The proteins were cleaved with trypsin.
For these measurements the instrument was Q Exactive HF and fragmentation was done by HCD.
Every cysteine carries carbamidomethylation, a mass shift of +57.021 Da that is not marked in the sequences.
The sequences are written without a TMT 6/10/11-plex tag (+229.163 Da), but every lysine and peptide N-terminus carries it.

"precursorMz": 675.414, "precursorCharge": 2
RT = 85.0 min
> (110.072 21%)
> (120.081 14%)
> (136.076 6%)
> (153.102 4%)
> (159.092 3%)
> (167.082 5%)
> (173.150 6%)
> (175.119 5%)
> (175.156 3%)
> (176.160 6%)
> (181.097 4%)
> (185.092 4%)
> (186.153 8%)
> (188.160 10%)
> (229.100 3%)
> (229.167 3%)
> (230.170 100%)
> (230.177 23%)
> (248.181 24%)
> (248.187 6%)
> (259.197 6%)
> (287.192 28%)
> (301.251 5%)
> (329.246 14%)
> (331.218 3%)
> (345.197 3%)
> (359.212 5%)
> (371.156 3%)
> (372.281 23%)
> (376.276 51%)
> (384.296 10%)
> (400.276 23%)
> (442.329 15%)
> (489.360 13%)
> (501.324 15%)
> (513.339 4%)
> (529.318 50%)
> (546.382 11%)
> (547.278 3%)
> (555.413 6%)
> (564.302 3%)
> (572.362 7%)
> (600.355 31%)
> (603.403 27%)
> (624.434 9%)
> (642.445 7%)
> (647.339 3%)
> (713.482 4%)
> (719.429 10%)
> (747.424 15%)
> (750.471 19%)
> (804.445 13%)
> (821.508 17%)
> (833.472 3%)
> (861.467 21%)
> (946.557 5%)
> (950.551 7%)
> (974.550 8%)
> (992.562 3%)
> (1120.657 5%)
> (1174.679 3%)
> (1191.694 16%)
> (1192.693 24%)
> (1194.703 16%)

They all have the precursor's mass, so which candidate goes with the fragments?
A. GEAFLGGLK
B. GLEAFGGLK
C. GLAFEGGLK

B: GLEAFGGLK.

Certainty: 0.99
What each peak is:
- y1, 376.28
- y2, 489.36
- y3, 546.38
- y4, 603.40
- y5, 750.47
- y6, 821.51
- y7, 950.55
- b1, 287.19
- b2, 400.28
- b3, 529.32
- b4, 600.36
- b5, 747.42
- b6, 804.45
- b7, 861.47
- b8, 974.55
- a1, 259.20
- a2, 372.28
- a3, 501.32
- a4, 572.36
- a5, 719.43
- a7, 833.47
- a8, 946.56
- immonium F, 120.08
- tag ion, 230.17